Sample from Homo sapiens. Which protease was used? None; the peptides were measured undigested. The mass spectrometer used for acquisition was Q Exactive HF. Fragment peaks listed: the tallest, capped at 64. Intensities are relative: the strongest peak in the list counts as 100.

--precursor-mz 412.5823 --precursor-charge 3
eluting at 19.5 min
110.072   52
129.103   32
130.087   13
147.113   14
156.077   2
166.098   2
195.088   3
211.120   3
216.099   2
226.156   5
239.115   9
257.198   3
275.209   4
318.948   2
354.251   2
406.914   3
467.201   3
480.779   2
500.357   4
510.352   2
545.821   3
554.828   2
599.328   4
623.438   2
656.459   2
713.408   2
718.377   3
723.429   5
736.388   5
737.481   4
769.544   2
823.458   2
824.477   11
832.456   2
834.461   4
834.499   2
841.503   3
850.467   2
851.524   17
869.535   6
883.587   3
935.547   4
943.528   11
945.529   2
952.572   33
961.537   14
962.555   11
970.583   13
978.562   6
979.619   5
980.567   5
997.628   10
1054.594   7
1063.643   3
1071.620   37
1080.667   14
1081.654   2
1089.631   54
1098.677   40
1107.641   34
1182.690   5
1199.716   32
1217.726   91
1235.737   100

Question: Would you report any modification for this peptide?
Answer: No, none to report.

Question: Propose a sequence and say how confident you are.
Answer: HTNNLRPKKK
Estimated confidence: near certain, 99%

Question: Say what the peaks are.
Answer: 110.072 imm H, 129.103 y1-H2O, 130.087 y1-NH3, 147.113 y1, 211.120 a2, 239.115 b2, 257.198 y2-H2O, 275.209 y2, 354.251 int(PKK), 467.201 b4, 500.357 y4, 510.352 int(RPKK), 656.459 y5, 718.377 b6-H2O, 736.388 b6, 769.544 y6, 883.587 y7, 943.528 b8-H2O, 961.537 b8, 997.628 y8, 1071.620 b9-H2O, 1080.667 y9-H2O, 1081.654 y9-NH3, 1089.631 b9, 1098.677 y9, 1235.737 prec